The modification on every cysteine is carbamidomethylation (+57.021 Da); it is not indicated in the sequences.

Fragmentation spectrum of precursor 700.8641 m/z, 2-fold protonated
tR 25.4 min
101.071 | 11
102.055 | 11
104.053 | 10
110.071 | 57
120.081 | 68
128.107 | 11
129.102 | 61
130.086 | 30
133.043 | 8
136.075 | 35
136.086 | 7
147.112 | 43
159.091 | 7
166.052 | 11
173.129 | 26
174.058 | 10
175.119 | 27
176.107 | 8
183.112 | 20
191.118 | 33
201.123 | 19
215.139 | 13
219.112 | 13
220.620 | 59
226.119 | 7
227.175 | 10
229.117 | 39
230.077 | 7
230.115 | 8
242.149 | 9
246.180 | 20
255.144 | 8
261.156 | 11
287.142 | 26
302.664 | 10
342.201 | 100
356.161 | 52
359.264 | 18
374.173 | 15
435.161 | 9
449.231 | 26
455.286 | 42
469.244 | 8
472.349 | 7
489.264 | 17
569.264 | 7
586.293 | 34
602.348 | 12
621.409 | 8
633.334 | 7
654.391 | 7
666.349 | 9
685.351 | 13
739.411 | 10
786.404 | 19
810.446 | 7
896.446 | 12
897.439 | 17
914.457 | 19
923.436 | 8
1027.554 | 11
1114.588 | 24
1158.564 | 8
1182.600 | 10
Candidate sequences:
1. [+42.0106]-MISIQTVHSTNK - 99%
PTMs: acetylation on the N-terminus
Theoretical neutral mass: 1399.7130 Da
Error: +0.5 ppm
Bonds covered: 10 of 11
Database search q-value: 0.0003
From protein: Uncharacterized protein (PF3D7_0922800, C0H552)
Taxon: Plasmodium falciparum
Neutral mass: 1399.714 Da
Peak annotations:
147.112  y1
261.156  y2
449.231  y4
586.293  y5
685.351  y6
786.404  y7
914.457  y8
1027.554  y9
1114.588  y10
174.058  b1
287.142  b2
374.173  b3
129.102  y1-H2O
130.086  y1-NH3
569.264  y5-NH3
896.446  y8-H2O
897.439  y8-NH3
356.161  b3-H2O
469.244  b4-H2O
101.071  Q immonium
104.053  M immonium
110.071  H immonium

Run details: The specimen is from Plasmodium falciparum 3D7. Experimental condition: material: asexual blood-stage parasites (saponin-isolated); genotype: PfCullin-2-cDDHA knock-in (HA-tagged); treatment: bait PfCullin-2-HA; extract: anti-HA immunoprecipitate. Digested with trypsin. Instrument: Q Exactive HF; fragmentation: HCD.